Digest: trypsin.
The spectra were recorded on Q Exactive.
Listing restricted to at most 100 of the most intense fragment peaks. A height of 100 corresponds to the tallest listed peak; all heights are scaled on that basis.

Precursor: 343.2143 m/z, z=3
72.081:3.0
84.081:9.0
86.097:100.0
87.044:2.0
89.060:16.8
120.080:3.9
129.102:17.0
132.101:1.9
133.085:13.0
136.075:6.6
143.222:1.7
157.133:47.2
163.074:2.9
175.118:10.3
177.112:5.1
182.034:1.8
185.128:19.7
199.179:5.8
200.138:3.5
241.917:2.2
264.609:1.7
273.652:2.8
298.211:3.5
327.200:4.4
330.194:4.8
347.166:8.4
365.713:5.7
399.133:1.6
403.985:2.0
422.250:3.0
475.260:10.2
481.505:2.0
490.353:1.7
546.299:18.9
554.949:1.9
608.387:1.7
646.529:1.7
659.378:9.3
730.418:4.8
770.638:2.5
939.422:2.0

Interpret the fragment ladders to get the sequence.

The precursor ion at m/z 343.2143 carries charge 3+, so its neutral mass is 1026.621 Da.

y ions, from the C-terminus, starting at water plus a proton (19.018):
y1 175.118: +156.100 = R
y3 347.166: +172.048 = a gap consistent with D + G
y4 475.260: +128.094 = K
y5 546.299: +71.039 = A
y6 659.378: +113.079 = L/I
y7 730.418: +71.040 = A
Delta mass, final y ion to intact peptide (MH+): 297.21 = a stretch of undetermined residues

b ions read from the N-terminal end; the starting point is a proton (1.007):
b2 185.128: +184.121 = a gap consistent with A + L/I
b3 298.211: +113.083 = L/I

So far the sequence reads (184.121 Da)LALAK(172.048 Da)R, with masses in place of the unread parts. I and L are not distinguished.

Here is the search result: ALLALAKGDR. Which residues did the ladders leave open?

- AL: calculated 184.121, observed 184.121
- GD: calculated 172.048, observed 172.048
The peptide's calculated mass is 1026.619 Da.

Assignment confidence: 0.99
Ions assigned:
86.097 → immonium L/I
157.133 → a2
185.128 → b2
546.299 → y5
175.118 → y1
475.260 → y4
659.378 → y6
84.081 → immonium K-NH3
347.166 → y3
365.713 → y7++
330.194 → y6++
730.418 → y7
298.211 → b3
200.138 → int(AK)
422.250 → y8++
273.652 → y5++